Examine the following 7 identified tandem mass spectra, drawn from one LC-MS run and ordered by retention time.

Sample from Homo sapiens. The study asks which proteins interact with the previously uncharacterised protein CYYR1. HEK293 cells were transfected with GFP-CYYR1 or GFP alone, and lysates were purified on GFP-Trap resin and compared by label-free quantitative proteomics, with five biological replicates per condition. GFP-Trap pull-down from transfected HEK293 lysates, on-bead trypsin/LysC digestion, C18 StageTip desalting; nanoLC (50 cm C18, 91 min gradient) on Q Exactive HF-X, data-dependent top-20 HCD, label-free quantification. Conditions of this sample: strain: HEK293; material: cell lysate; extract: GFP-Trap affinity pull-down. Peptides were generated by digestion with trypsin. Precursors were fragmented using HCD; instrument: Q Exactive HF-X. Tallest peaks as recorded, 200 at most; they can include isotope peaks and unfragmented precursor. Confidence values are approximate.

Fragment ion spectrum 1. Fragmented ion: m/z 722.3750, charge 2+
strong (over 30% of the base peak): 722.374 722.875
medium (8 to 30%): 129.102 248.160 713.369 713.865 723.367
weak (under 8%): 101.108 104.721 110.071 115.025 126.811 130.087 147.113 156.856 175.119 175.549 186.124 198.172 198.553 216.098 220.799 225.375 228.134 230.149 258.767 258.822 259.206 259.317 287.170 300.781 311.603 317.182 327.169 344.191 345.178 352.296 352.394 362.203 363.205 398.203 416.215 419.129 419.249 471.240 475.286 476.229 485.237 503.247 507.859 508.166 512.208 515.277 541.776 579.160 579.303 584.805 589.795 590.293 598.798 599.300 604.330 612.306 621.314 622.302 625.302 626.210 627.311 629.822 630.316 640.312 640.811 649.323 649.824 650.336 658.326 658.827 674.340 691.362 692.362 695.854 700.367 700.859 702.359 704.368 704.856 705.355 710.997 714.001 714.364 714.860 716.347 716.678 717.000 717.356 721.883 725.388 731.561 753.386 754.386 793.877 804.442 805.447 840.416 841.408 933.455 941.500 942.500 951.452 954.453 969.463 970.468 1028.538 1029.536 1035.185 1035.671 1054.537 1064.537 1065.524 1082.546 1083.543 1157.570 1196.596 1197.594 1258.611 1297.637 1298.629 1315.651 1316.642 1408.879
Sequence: KGTESHLSELNTK - very strong, 99%
Peak identities: a1 (101.108), Imm-H (110.071), y1-18 (129.102), y1-17 (130.087), y1 (147.113), b2 (186.124), internal-NT (216.098), internal-LN (228.134), y2-18 (230.149), y2 (248.160), b3 (287.170), y3-18 (344.191), y3-17 (345.178), y3 (362.203), y3+i (363.205), b4-18 (398.203), b4 (416.215), y4 (475.286), b9-18^2 (476.229), b9^2 (485.237), b5 (503.247), b10^2 (541.776), b11-18^2 (589.795), b11-17^2 (590.293), b11^2 (598.798), b11^2+i (599.300), y5 (604.330), a6 (612.306), b6-18 (622.302), y11^2 (629.822), b6 (640.312), b12^2 (649.323), b12^2+i (649.824), y12^2 (658.326), y12^2+i (658.827), y6-17 (674.340), y6 (691.362), y6+i (692.362), p-18^2 (713.369), p-17^2 (713.865), p-17^2+i (714.364), p-17^2+2i (714.860), p^2 (722.374), p^2+i (722.875), a7 (725.388), b7 (753.386), b7+i (754.386), y7 (804.442), y7+i (805.447), b8 (840.416), y8 (941.500), y8+i (942.500), b9-18 (951.452), b9 (969.463), b9+i (970.468), y9 (1028.538), y9+i (1029.536), b10-18 (1064.537), b10-17 (1065.524), b10 (1082.546), b10+i (1083.543), y10 (1157.570), b11 (1196.596), b11+i (1197.594), y11 (1258.611), b12 (1297.637), y12 (1315.651)

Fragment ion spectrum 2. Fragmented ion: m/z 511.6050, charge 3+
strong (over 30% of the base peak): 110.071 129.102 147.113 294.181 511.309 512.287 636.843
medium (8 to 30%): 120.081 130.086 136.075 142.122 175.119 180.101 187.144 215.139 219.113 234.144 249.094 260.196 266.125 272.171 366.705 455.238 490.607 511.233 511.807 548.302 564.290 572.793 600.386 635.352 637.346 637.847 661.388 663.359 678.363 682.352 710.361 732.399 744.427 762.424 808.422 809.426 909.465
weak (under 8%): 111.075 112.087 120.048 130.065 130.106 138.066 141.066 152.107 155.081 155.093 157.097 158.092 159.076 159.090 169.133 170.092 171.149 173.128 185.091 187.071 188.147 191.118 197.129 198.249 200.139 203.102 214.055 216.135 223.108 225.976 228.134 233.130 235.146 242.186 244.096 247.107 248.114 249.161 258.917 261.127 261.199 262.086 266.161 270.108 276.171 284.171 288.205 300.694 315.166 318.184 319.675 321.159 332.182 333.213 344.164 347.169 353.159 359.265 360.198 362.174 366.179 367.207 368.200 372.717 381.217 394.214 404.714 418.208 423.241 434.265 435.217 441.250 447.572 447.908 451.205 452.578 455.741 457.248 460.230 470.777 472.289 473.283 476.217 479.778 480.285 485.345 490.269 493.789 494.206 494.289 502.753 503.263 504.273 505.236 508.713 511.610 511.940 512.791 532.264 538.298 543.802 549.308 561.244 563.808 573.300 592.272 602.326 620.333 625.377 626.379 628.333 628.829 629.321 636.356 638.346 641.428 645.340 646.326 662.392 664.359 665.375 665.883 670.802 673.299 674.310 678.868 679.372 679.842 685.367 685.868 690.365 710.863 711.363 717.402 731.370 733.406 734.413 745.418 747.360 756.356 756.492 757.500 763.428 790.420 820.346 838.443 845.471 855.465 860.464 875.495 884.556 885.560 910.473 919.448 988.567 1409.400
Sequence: YPFHKQPPTYVR - strong, 85%; else IM[+15.9949]WSQRDPSLRK - very weak, 5%
Peak identities, assuming the first: Imm-H (110.071), Imm-H+i (111.075), Imm-R-17 (112.087), Imm-F (120.081), Imm-Y (136.075), y1-17 (158.092), y1 (175.119), a2 (233.130), b2 (261.127), y5^2 (318.184), y6^2 (366.705), y6^2+i (367.207), y11^3 (457.248), y4 (538.298), y10-17^2 (628.333), y10-17^2+i (628.829), y5 (635.352), y5+i (636.356), y10^2 (636.843), y10^2+i (637.346), y10^2+2i (637.847), y10^2+3i (638.346), b11^2 (679.842), y11^2 (685.367), y11^2+i (685.868), y6 (732.399), y6+i (733.406), y6+2i (734.413), y7 (860.464), y8 (988.567)
Apparently also in the isolation window: LTM[+15.9949]LNTVSK (2+, m/z 511.78): y1 (147.113), b2 (215.139), y2 (234.144), y3 (333.213), b3 (362.174), y5 (548.302), y6 (661.388), y7 (808.422), y8 (909.465)

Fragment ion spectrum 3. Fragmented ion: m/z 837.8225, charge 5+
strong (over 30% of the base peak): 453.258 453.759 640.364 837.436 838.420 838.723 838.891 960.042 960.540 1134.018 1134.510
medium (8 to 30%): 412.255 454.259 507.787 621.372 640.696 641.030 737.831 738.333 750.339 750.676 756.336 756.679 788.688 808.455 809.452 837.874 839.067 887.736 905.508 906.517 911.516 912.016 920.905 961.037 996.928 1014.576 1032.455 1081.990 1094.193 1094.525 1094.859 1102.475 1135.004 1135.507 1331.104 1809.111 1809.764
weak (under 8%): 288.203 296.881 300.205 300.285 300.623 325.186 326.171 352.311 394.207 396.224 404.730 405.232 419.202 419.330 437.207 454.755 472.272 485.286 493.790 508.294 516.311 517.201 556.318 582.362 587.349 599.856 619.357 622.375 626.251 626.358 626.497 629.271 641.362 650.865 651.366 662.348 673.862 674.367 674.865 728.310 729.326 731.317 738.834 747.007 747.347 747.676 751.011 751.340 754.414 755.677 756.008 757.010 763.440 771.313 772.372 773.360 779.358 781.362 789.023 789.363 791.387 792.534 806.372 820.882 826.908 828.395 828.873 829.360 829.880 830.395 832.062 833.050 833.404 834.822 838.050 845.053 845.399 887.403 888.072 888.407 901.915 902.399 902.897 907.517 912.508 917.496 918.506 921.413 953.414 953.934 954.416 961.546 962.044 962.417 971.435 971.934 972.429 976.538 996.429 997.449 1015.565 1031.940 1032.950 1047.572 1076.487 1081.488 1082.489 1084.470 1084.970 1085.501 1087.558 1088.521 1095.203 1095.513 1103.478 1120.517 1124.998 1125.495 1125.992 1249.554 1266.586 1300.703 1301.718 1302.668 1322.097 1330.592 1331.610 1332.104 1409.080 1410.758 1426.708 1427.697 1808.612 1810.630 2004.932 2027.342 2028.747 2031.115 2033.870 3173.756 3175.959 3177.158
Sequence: DGTGWASKQEQHEEEKTPEVPPAQPKPGVAAPPEVAPAPK - strong, 90%
Peak identities: internal-PGVA (325.186), internal-PEV (326.171), internal-PPAQ (394.207), y8-17^2 (396.224), y8^2 (404.730), y8^2+i (405.232), y4 (412.255), y9^2 (453.258), y9^2+i (453.759), y9^2+2i (454.259), b5 (517.201), y6 (582.362), internal-PPAQPK (619.357), y20^3 (640.364), y20^3+i (640.696), y20^3+2i (641.030), y20^3+3i (641.362), y14^2 (650.865), y14^2+i (651.366), b20^3 (756.336), y16^2 (763.440), b21^3 (788.688), b21^3+i (789.023), b21^3+2i (789.363), y8 (808.455), y8+i (809.452), b24^3 (887.403), b24^3+i (887.736), b24^3+2i (888.072), b24^3+3i (888.407), y9 (905.508), y9+i (906.517), y9+2i (907.517), y19^2 (911.516), y19^2+i (912.016), b16^2 (920.905), b16^2+i (921.413), y20^2 (960.042), y20^2+i (960.540), y20^2+2i (961.037), y20^2+3i (961.546), b17-18^2 (962.417), b17^2 (971.435), b17^2+i (971.934), b17^2+2i (972.429), y10 (976.538), y11 (1047.572), b19^2 (1084.470), b19^2+i (1084.970), b31^3 (1094.193), b31^3+i (1094.525), b31^3+2i (1094.859), b31^3+3i (1095.203), b20-18^2 (1124.998), b20-18^2+i (1125.495), b20-18^2+2i (1125.992), b20^2 (1134.018), b20^2+i (1134.510), b20^2+2i (1135.004), b20^2+3i (1135.507), b23^2 (1266.586), y14 (1300.703), b24-17^2 (1322.097), b24^2 (1330.592), b24^2+i (1331.104), b24^2+2i (1331.610), b24^2+3i (1332.104)

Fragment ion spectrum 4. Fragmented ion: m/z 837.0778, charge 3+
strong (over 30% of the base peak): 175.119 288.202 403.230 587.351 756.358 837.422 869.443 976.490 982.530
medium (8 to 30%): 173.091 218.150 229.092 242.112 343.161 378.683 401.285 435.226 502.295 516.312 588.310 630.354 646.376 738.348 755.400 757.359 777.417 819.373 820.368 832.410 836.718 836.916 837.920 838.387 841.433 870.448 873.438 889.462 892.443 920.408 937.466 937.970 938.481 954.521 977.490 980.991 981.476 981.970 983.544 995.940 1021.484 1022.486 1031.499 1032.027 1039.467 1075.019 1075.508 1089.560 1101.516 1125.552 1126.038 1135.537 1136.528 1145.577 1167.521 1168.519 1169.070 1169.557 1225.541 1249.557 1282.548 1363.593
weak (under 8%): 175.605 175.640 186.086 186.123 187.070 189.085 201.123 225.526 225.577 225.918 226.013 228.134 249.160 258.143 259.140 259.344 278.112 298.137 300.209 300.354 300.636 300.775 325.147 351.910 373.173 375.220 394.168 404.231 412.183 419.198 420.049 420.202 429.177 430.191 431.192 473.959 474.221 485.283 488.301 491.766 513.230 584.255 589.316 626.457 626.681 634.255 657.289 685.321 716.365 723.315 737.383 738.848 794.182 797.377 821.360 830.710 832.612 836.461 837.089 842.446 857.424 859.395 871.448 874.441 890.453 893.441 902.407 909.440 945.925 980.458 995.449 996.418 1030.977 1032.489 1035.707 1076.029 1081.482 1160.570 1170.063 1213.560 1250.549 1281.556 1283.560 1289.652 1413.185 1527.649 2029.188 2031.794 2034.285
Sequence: ATSTSTSGAGDVGKEALSGGEASLVEK - very strong, 99%
Peak identities: b2 (173.091), internal-GAG (186.086), b3-18 (242.112), y2-18 (258.143), b4-18 (343.161), y3 (375.220), b5-18 (430.191), y4 (488.301), y6 (646.376), b10 (821.360), b20-17^2 (859.395), y18^2 (873.438), y9 (889.462), y20^2 (937.466), y20^2+i (937.970), y10 (976.490), y10+i (977.490), y21^2 (980.991), y22^2 (1031.499), y23^2 (1075.019), y11 (1089.560), y24^2 (1125.552), y25-17^2 (1160.570), y25^2 (1169.070), y13 (1289.652)
Apparently also in the isolation window: TSRPENAIIYNNNEDFQVGQAK (3+, m/z 836.74): b2 (189.085), y2 (218.150), y4 (403.230), y5 (502.295), y6 (630.354), b6 (685.321), b7 (756.358), y7 (777.417), b8 (869.443), y8 (892.443), b9 (982.530), y9 (1021.484), y10 (1135.537)

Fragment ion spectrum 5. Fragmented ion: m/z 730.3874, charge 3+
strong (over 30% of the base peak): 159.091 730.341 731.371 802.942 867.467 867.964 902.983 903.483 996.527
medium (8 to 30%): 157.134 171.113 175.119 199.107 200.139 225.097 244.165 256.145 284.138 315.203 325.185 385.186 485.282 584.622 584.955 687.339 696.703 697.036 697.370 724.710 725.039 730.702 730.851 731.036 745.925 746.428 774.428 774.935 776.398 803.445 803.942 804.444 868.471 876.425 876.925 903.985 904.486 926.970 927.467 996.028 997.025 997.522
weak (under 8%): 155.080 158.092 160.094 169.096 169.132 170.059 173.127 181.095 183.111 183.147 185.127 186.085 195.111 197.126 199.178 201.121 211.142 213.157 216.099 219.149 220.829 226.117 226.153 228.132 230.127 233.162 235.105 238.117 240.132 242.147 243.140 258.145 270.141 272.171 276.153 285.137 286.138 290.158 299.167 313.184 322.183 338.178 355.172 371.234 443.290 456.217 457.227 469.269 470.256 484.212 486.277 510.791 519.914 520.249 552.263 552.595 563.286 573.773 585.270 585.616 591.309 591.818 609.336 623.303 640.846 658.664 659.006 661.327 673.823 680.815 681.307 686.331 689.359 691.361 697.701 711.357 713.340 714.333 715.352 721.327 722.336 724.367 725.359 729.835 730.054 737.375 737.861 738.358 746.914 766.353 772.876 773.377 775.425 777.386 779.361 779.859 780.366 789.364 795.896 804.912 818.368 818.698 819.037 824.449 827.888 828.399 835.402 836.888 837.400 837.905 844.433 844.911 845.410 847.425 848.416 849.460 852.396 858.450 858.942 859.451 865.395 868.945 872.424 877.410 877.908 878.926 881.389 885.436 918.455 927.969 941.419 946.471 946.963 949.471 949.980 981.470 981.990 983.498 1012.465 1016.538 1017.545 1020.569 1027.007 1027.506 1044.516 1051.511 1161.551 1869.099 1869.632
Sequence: TPWAEGGPLVLEAQNPRPTR - strong, 90%
Peak identities: y1-17 (158.092), Imm-W (159.091), Imm-W+i (160.094), a2 (171.113), y1 (175.119), b2-18 (181.095), b2 (199.107), internal-GGPL (325.185), b3 (385.186), b4 (456.217), y8^2 (470.256), b5 (585.270), y5-17 (609.336), y11^2 (640.846), b7-18 (681.307), y19^3 (696.703), y19^3+i (697.036), y19^3+2i (697.370), y19^3+3i (697.701), p-17^3 (724.710), p-17^3+i (725.039), y13^2 (745.925), y13^2+i (746.428), y14^2 (774.428), y14^2+i (774.935), y15^2 (802.942), y15^2+i (803.445), y15^2+2i (803.942), y15^2+3i (804.444), y16-18^2 (858.450), y16^2 (867.467), y16^2+i (867.964), y16^2+2i (868.471), y17^2 (902.983), y17^2+i (903.483), y17^2+2i (903.985), y17^2+3i (904.486), y18^2 (996.028), y18^2+i (996.527), y18^2+2i (997.025), y18^2+3i (997.522), y9-17 (1051.511)

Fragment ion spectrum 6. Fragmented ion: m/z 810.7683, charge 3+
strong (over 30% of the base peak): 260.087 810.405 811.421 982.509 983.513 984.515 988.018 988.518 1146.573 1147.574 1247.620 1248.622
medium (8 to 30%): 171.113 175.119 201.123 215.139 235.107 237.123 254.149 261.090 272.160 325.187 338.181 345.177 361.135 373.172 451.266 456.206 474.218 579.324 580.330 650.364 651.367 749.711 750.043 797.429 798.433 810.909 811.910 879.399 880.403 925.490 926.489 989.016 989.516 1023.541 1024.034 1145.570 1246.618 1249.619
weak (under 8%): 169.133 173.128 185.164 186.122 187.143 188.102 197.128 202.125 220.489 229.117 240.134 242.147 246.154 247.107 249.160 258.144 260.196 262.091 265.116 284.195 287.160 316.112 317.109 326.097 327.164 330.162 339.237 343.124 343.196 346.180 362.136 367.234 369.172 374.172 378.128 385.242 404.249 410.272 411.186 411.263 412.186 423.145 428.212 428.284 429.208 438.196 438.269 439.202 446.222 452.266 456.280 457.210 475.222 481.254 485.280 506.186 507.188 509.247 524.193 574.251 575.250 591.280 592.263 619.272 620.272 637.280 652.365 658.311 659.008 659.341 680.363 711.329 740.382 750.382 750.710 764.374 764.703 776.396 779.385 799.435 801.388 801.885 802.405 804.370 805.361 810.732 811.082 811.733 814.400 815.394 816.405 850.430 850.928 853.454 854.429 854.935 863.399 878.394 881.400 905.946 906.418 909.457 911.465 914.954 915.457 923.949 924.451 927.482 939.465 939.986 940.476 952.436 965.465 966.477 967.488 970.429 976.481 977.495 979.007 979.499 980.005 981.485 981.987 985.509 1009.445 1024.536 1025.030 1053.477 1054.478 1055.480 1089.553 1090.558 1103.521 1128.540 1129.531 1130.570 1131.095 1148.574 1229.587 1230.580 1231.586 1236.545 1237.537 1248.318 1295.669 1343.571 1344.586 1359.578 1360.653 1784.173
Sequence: GLTLAPGLSPARPLFGSDFEKEK - strong, 90%
Peak identities: b2 (171.113), b3-18 (254.149), y2-18 (258.144), b3 (272.160), b4-18 (367.234), b4 (385.242), y3 (404.249), a5 (428.284), b5-18 (438.269), b5 (456.280), y5 (680.363), y14-17^2 (802.405), y15^2 (854.429), y15^2+i (854.935), y18-18^2 (979.007), y18-17^2 (979.499), y18-17^2+i (980.005), y18^2 (988.018), y18^2+i (988.518), y18^2+2i (989.016), y18^2+3i (989.516), y19^2 (1023.541), y19^2+i (1024.034), y19^2+2i (1024.536), y19^2+3i (1025.030)

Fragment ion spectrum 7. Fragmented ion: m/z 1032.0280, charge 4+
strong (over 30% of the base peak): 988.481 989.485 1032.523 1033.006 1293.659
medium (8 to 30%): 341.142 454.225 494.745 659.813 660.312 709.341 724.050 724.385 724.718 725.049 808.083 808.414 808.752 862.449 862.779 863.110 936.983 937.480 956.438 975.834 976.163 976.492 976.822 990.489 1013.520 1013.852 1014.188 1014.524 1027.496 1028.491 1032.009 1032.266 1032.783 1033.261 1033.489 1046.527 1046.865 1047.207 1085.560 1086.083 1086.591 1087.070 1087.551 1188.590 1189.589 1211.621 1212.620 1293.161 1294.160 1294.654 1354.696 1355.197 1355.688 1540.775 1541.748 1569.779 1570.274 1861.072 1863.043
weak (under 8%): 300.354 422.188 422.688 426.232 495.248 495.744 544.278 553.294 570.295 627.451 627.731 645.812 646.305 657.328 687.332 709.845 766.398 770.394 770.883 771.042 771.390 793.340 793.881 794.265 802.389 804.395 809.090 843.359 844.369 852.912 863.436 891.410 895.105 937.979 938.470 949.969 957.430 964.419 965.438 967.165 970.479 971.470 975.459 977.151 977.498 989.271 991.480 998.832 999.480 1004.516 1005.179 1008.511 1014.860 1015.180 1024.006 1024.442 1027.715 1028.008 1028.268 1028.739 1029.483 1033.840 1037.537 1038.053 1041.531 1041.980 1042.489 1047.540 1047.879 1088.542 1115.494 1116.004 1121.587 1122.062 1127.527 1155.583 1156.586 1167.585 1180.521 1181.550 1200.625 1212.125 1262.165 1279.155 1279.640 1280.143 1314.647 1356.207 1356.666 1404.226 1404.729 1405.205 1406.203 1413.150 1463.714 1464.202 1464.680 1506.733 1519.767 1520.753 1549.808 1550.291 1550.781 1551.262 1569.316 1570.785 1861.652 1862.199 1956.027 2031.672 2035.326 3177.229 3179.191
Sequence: NRDSQNGAIAPGHVSVIRPPQNLYPENIVPSFSPGPSGR - strong, 90%
Peak identities: internal-PEN (341.142), b8^2 (422.188), internal-PENI (454.225), y10^2 (494.745), y10^2+i (495.248), y11^2 (544.278), internal-PENIV (553.294), y6 (570.295), y7 (657.328), b13^2 (659.813), b13^2+i (660.312), b14^2 (709.341), b14^2+i (709.845), b22^3 (770.394), y15^2 (770.883), b16-17^2 (793.881), b16^2 (802.389), y8 (804.395), b23^3 (808.083), b23^3+i (808.414), b23^3+2i (808.752), b23^3+3i (809.090), b8 (843.359), b8+i (844.369), b24^3 (862.449), b24^3+i (862.779), b24^3+2i (863.110), y9 (891.410), b18^2 (936.983), b18^2+i (937.480), b18^2+2i (937.979), b9 (956.438), y10-18 (970.479), y10-17 (971.470), b27^3 (975.834), b27^3+i (976.163), b27^3+2i (976.492), b27^3+3i (976.822), y10 (988.481), y10+i (989.485), y10+2i (990.489), b28^3 (1013.520), b28^3+i (1013.852), b28^3+2i (1014.188), b28^3+3i (1014.524), b10 (1027.496), b29^3 (1046.527), b29^3+i (1046.865), b29^3+2i (1047.207), b29^3+3i (1047.540), y11 (1087.551), b12 (1181.550), y12 (1200.625), b23^2 (1211.621), b23^2+i (1212.125), b23^2+2i (1212.620), b24^2 (1293.161), b24^2+i (1293.659), b24^2+2i (1294.160), b24^2+3i (1294.654), y13 (1314.647), y25^2 (1354.696), y25^2+i (1355.197), y25^2+2i (1355.688), y26^2 (1404.226), y26^2+i (1404.729), b28^2 (1519.767), y15 (1540.775), y29^2 (1549.808), b29^2 (1569.316)